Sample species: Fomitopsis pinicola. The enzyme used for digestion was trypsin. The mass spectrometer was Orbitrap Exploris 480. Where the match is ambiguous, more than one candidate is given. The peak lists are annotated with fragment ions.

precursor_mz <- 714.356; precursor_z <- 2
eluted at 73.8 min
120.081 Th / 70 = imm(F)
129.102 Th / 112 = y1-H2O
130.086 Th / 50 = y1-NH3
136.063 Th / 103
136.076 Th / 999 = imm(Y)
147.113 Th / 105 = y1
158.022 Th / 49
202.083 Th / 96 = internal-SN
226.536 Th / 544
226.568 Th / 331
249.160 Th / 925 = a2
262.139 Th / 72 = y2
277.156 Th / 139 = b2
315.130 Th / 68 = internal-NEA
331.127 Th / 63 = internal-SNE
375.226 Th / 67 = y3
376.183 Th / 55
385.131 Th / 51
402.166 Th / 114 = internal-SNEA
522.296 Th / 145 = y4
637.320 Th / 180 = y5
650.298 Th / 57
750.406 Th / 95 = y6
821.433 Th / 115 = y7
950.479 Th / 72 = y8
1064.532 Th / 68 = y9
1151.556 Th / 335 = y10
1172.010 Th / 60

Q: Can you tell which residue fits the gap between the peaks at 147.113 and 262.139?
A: A difference of 115.026 is observed; it matches aspartate (D), residue mass 115.027.

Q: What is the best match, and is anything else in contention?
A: YISNEAIDFLDK [0.99]